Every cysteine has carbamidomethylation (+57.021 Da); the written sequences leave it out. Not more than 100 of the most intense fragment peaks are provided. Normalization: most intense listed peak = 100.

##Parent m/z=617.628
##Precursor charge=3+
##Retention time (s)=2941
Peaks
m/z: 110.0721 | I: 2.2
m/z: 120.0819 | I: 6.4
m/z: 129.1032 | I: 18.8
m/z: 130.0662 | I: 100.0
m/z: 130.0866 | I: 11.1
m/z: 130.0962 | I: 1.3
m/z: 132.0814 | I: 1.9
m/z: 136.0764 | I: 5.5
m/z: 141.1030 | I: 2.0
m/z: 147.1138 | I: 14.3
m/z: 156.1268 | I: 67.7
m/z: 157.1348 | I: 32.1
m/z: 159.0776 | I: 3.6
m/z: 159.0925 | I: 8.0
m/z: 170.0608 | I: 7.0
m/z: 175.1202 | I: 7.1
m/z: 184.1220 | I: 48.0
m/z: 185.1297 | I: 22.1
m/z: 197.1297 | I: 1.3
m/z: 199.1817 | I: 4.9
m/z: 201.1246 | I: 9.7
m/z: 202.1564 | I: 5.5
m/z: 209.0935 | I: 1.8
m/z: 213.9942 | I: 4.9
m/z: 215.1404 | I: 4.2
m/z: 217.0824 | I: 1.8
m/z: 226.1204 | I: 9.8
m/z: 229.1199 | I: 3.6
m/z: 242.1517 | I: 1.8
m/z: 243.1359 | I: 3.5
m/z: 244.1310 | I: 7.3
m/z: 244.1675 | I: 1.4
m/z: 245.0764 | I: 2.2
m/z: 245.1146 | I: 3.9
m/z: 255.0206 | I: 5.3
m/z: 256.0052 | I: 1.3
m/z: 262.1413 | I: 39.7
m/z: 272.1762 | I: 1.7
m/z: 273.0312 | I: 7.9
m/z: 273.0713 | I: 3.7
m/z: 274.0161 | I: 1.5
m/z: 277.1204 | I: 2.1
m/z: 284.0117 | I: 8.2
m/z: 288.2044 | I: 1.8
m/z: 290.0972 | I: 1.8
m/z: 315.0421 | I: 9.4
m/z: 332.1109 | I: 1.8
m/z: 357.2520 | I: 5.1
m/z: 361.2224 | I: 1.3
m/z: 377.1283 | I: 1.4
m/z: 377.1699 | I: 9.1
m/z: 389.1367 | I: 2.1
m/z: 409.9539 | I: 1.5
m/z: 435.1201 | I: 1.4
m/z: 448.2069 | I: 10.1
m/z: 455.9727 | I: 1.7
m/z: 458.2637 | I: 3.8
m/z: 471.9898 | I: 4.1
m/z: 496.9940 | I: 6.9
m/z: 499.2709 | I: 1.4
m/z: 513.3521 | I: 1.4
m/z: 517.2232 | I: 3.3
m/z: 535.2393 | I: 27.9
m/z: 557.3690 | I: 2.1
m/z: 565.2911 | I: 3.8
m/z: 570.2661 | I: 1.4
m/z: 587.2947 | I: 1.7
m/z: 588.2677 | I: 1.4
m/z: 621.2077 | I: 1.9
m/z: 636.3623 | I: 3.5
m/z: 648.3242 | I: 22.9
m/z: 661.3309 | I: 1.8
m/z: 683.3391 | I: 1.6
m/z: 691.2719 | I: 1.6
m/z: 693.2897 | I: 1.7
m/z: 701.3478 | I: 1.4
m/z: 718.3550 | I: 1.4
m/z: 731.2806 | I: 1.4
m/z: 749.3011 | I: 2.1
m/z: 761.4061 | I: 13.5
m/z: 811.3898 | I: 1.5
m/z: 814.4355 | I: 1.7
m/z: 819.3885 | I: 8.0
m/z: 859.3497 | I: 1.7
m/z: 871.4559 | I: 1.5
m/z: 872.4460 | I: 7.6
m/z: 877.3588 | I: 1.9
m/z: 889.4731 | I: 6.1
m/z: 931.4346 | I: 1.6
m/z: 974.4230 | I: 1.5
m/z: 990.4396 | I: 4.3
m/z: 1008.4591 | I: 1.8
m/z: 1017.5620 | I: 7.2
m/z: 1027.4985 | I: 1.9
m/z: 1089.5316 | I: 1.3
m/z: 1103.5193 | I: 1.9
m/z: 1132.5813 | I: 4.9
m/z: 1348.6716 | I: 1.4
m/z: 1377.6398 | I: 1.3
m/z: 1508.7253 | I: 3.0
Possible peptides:
- [Carbamyl]-LWCSEDKQILSADDK (99%)
Modifications: carbamylation on the N-terminus; Molecular formula: C78H123N21O29S; Theoretical neutral mass: 1849.8516 Da
Peak labels:
262.1413,y2
535.2393,y5
648.3242,y6
129.1032,a1
147.1138,y1
761.4061,y7
130.0866,y1-NH3
448.2069,y4
377.1699,y3
159.0925,Imm-W
872.4460,y8-NH3
244.1310,y2-H2O
1017.5620,y9
889.4731,y8
1132.5813,y10
245.1146,y2-NH3
517.2232,y5-H2O
332.1109,internal-SED
871.4559,y8-H2O
1348.6716,y12

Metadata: Sample origin: Homo sapiens. Fragmentation was carried out by HCD.